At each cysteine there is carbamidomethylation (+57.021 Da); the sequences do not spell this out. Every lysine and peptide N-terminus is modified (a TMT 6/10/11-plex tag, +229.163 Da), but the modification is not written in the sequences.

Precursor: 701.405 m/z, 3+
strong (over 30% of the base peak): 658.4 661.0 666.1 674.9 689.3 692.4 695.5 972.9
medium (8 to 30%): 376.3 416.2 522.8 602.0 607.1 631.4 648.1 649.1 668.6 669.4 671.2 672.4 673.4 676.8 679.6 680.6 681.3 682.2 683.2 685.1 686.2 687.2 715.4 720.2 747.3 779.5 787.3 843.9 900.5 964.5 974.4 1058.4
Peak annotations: y_3 = 416.2, b_6(2+) = 522.8, b_8(2+) = 602.0, b_9(2+) = 658.4, y_5 or y_12(2+) = 673.4, precursor-H2O(3+) = 695.5, b_10(2+) = 715.4, b_11(2+) = 779.5, y_6 = 787.3, b_12(2+) = 843.9, y_7 or b_13(2+) = 900.5, b_14(2+) = 964.5, y_9 = 1058.4
First choice: KLGASEGTINQEIQR
Est. probability: 99%
Modifications: only the fixed ones
Elemental formula: C84[13C]8H158N24[15N]2O29
Monoisotopic mass: 2101.1897 Da
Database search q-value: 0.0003
Neutral mass: 2101.193 Da

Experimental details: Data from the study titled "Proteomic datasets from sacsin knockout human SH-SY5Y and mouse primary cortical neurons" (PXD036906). Organism(s): Mus musculus. Protein cleavage by trypsin. Fragmentation method: CID. Low-resolution MS/MS; allow 0.5 m/z on fragment masses.